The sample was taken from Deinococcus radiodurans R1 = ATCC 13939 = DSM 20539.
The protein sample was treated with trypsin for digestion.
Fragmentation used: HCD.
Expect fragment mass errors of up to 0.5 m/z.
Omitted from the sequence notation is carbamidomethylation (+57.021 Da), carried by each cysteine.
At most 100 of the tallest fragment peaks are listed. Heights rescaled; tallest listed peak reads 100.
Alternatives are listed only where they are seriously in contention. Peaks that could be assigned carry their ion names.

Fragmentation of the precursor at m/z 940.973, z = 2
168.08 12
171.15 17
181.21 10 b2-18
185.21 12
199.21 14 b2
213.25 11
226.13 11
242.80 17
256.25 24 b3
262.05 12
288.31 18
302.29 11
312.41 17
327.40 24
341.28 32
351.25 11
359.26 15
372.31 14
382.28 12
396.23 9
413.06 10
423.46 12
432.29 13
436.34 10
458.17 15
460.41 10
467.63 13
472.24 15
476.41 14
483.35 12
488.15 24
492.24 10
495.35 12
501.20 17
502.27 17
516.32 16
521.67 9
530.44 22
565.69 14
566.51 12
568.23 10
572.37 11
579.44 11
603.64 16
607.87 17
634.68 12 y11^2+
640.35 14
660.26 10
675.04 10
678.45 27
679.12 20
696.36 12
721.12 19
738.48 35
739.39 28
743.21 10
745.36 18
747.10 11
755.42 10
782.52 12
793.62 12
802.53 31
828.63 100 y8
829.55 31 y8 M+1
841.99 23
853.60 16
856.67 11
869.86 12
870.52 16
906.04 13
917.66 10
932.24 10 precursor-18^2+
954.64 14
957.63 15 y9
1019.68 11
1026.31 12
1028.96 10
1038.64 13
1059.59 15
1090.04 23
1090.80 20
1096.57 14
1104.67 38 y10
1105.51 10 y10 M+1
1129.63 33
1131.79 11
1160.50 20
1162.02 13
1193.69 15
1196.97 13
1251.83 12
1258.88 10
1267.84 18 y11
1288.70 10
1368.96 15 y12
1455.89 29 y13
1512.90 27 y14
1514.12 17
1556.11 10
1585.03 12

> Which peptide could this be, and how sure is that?
* VVGIGSTYFEPQDVQGGK - confident, 99%

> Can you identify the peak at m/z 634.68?
The peak at m/z 634.68 belongs to y11^2+, i.e. the last 11 residues (YFEPQDVQGGK), charge 2+.

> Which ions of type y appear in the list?
y8, y9, y10, y11, y12, y13 and y14.

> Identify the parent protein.
Iron ABC transporter, periplasmic substrate-binding protein (DR_B0125, Q9RZK2), residues 68 to 85.

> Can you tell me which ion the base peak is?
The peak at m/z 828.63 comes from y8, that is, the last 8 residues (PQDVQGGK), charge 1+.